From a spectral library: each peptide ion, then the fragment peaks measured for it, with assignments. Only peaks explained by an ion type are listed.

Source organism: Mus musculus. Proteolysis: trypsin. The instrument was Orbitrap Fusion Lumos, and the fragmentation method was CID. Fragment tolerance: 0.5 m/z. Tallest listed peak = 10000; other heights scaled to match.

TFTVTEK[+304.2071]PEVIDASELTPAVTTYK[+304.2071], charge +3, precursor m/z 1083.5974
	451.20 5693 y1
	542.50 2810 y7++
	614.29 6792 y2
	615.29 1310 y2 13C
	715.44 5542 y3
	816.58 10000 y4
	868.72 1593 b13++
	911.90 1086 b14++
	915.45 3027 y5
	916.35 1146 y5 13C
	967.53 3462 y21+++ or b15-H2O++
	977.01 2673 b15++
	986.45 1478 y6
	987.64 880 y6 13C
	1032.96 3188 b16++
	1070.00 1153 y17++
	1111.61 3118 b7
	1112.50 1715 b7 13C
	1167.50 1365 b19++
	1184.68 7002 y8
	1185.66 2866 y8 13C
	1208.33 2473 b20-H2O++
	1217.50 8013 b20++
	1267.91 3425 b21++
	1285.81 1685 y18++
	1297.72 2030 y9
	1318.65 1743 b22++
	1399.69 1611 b23++
	1400.61 2615 y20++
Match probability: 0.99